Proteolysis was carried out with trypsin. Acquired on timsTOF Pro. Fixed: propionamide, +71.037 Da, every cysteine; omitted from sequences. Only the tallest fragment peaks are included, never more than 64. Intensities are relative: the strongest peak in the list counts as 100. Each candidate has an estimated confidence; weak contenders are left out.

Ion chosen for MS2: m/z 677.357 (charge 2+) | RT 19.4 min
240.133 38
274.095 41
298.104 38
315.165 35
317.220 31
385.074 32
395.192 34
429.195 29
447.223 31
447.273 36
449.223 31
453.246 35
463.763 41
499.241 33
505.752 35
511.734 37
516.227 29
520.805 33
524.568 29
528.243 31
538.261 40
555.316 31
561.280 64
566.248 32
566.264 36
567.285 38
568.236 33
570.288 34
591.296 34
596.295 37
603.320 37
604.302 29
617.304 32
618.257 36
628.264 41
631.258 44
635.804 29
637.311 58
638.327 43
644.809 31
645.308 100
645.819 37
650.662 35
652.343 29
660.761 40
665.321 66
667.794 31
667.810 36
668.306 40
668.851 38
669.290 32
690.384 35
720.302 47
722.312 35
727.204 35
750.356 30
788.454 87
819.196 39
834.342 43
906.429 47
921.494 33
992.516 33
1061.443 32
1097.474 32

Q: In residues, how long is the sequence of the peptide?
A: 12 residues in total.

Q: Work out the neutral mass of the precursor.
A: The calculation (m/z − 1.00728) × 2 returns 1352.699 Da.

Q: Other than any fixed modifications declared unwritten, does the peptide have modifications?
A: Yes, it has deamidation on N8.

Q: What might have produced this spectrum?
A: DEALHVKN(deam)EAVK - highly likely

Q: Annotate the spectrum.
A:
- y7, 788.454
- b6, 665.321
- y5, 561.280
- a5, 538.261
- b3-H2O, 298.104
- prec-NH3++, 668.851
- b5, 566.264
- y3, 317.220
- y10++, 555.316
- b4, 429.195
- b11++, 604.302